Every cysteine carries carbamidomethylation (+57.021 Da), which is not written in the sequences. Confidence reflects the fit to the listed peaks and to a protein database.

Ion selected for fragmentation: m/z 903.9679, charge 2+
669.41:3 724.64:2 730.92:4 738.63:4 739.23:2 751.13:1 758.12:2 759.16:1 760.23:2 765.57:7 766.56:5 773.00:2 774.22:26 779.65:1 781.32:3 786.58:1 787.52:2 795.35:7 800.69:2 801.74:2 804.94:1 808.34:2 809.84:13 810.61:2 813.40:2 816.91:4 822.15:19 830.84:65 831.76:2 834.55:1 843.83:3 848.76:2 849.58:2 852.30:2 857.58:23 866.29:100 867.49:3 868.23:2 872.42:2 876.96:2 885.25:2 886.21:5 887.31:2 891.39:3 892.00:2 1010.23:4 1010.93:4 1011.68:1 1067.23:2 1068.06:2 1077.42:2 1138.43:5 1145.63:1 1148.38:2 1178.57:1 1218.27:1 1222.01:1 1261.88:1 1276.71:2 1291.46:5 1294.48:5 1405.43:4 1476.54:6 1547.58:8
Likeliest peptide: AEAQIGVDVHSALNAALAG - 0.99
Modified residues: none
Chemical formula: C77H127N23O27
Monoisotopic mass: 1805.9272 Da
Precursor error: -3.3 ppm
Explained intensity: 67%
Cleavages seen: 8 of 18
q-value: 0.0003
Observed mass: 1805.921 Da
Annotated peaks: 774.22 [b16++] | 822.15 [b17-NH3++ or b17-H2O++] | 830.84 [b17++] | 857.58 [b18-H2O++ or b18-NH3++] | 866.29 [b18++ or b9-NH3] | 868.23 [y18++] | 1138.43 [y12] | 1291.46 [b13] | 1294.48 [y14] | 1405.43 [b14] | 1476.54 [b15] | 1547.58 [b16]

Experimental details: The sample was sourced from Oryza sativa. The sample: material: undifferentiated cultured cells; extract: tryptic digest; fraction: IEF fraction 1. The proteins underwent trypsin digestion. Instrument = LTQ Orbitrap. The fragment scans are low resolution (about ±0.5 m/z).